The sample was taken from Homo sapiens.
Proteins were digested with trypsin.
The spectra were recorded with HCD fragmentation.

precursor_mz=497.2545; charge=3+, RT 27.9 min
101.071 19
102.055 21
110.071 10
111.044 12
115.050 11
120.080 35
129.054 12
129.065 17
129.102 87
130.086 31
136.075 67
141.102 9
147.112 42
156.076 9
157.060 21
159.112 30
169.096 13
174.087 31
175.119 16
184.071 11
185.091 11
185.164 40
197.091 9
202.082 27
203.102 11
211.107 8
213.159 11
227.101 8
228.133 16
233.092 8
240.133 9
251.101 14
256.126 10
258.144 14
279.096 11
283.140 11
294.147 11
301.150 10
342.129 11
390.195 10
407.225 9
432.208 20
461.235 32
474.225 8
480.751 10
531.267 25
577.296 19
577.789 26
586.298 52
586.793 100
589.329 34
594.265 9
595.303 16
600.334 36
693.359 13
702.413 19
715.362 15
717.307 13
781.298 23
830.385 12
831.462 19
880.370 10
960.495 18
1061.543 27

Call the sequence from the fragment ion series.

At charge 3+, a precursor m/z of 497.2545 gives a neutral mass of 1488.742 Da.

y series, C-terminal end first, starting from the mass of water plus a proton (19.018):
y1 147.112: +128.094 = K
y3 390.195: +243.083 = tentatively D + Q, or E + N, or G + W, order unknown
y4 461.235: +71.040 = A
y5 589.329: +128.094 = K
y6 702.413: +113.084 = L/I
y7 831.462: +129.049 = E
y8 960.495: +129.033 = E
y9 1061.543: +101.048 = T
How far from the last y ion to MH+? 428.21 = a gap (residues unknown)

b ladder, read from the N-terminal end, beginning with a proton (1.007):
b2 202.082: +201.075 = tentatively N + S, order unknown
b3 301.150: +99.068 = V

Joining the ladders at b 301.150 and y 1061.543: 128.06 = Q

What the steps support is (201.075 Da)VQTEELKA(243.083 Da)K; they leave the rest open. L stands for leucine or isoleucine, which have the same mass.

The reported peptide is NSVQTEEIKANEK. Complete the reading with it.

Gap 201.075 -> NS (201.075)
Gap 243.083 -> NE (243.086)
The peptide's calculated mass is 1488.742 Da.

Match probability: 99%
Identified fragments: 147.112 [y1 +K], 390.195 [y3 +NE], 461.235 [y4 +A], 589.329 [y5 +K], 702.413 [y6 +I], 831.462 [y7 +E], 960.495 [y8 +E], 480.751 [y8^2], 1061.543 [y9 +T], 595.303 [y10^2 +Q], 202.082 [b2 +NS], 301.150 [b3 +V], 129.102 [y1-H2O], 130.086 [y1-NH3], 258.144 [y2-H2O], 407.225 [y7-H2O^2], 586.298 [y10-H2O^2], 586.793 [y10-NH3^2], 184.071 [b2-H2O], 283.140 [b3-H2O], 174.087 [a2], 228.133 [int. VQ], 101.071 [imm(Q)], 102.055 [imm(E)]